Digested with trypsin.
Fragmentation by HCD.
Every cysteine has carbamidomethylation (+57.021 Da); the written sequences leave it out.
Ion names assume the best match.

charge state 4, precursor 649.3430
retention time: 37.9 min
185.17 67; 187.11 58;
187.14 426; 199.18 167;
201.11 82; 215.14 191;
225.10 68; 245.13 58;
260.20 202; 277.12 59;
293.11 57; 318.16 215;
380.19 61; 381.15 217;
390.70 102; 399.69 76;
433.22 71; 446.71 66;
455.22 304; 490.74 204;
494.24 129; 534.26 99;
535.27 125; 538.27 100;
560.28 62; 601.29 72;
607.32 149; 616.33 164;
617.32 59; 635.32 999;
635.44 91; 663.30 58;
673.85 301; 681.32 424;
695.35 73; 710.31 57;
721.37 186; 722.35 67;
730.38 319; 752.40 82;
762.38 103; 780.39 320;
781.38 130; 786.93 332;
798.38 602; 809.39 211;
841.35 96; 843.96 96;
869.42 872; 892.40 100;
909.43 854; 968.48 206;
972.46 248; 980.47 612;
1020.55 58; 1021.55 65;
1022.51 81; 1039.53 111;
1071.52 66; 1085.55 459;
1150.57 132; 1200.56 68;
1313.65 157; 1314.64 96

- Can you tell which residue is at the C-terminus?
  It is lysine (K).

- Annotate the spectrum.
  260.20 = y2, 381.15 = b3, 446.71 = b8-NH3(2+), 455.22 = b8(2+), 494.24 = b4, 607.32 = b5, 616.33 = y10(2+), 673.85 = y11(2+), 721.37 = b6, 730.38 = y12(2+), 786.93 = y13(2+), 809.39 = b14-NH3(2+), 892.40 = b8-NH3, 909.43 = b8, 980.47 = b17(2+), 1022.51 = b9

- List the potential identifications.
  DQHLLNMGILIDDRPNNEFVIK, firm